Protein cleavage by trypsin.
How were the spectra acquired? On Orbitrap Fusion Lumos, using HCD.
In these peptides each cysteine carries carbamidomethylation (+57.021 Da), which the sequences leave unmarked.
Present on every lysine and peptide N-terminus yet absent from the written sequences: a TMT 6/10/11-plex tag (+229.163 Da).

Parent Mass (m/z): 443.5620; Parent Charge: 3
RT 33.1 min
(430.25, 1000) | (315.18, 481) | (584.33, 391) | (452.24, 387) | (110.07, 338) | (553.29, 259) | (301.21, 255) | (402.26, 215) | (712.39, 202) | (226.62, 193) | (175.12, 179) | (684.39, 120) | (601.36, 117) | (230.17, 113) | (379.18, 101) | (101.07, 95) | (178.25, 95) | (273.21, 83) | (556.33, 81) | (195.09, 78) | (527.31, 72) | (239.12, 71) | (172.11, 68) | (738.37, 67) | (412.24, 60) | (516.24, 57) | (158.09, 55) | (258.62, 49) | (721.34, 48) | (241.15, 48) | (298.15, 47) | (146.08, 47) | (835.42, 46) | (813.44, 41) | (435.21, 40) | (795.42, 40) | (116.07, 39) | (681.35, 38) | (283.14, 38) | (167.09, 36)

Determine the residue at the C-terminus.
Arginine, R.

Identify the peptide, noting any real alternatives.
AEPGQTHGM(+15.99)R
Probability: 0.98
Lower-ranked matches: none close

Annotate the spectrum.
b(2) 430.25
y(3)-CH4SO 315.18
b(4) 584.33
y(4)-CH4SO 452.24
imm(H) 110.07
y(5)-CH4SO 553.29
b(1) 301.21
a(2) 402.26
b(5) 712.39
y(4)-CH4SO++ 226.62
y(1) 175.12
a(5) 684.39
cleaved tag 230.17
y(3) 379.18
imm(Q) 101.07
a(1) 273.21
a(4) 556.33
internal-HG 195.09
b(3) 527.31
internal-TH 239.12
y(7)-CH4SO 738.37
b(2)-H2O 412.24
y(4) 516.24
y(1)-NH3 158.09
y(4)++ 258.62
y(8)-CH4SO 835.42
b(6) 813.44
b(6)-H2O 795.42
y(6)-CH4SO 681.35
internal-PGQ 283.14
internal-HG-CO 167.09

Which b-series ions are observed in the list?
b1, b2, b3, b4, b5 and b6.

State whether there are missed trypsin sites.
None present.